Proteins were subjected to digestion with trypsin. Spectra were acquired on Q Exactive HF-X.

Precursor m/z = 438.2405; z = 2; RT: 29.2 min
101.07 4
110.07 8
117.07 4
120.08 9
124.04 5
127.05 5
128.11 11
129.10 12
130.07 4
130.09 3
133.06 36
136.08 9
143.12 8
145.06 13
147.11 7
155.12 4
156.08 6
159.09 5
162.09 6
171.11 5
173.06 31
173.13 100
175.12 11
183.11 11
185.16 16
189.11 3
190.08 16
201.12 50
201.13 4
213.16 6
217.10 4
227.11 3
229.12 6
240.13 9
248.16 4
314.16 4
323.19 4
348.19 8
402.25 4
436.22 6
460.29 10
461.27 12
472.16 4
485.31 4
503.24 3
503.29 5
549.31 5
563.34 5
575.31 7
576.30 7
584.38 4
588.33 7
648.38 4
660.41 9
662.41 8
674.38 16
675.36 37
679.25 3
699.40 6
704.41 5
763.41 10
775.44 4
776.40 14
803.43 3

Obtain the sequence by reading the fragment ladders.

Precursor at m/z 438.2405 and 2+, hence neutral mass 874.466 Da.

Start at 19.018 (water plus a proton) and follow the y series from the C-terminus:
y1 175.12: +156.10 = R
y3 402.25: +227.13 = perhaps A + R, or L/I + N, or Q + V (order unknown)
y4 588.33: +186.08 = W
y5 675.36: +87.03 = S
y6 776.40: +101.04 = T
Going from the last y ion to the whole peptide (MH+): 99.07 = V

That gives VTSW[227.13]R; these steps do not settle the rest.

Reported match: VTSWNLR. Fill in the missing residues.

227.13: NL, 227.127 by calculation
Whole peptide: calculated 874.466 Da, measured 874.466.

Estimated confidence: 98%
Assignments: 175.12 = y1+, 402.25 = y3+, 588.33 = y4+, 675.36 = y5+, 776.40 = y6+, 201.12 = b2+, 183.11 = b2-H2O+, 173.13 = a2+, 159.09 = imm. W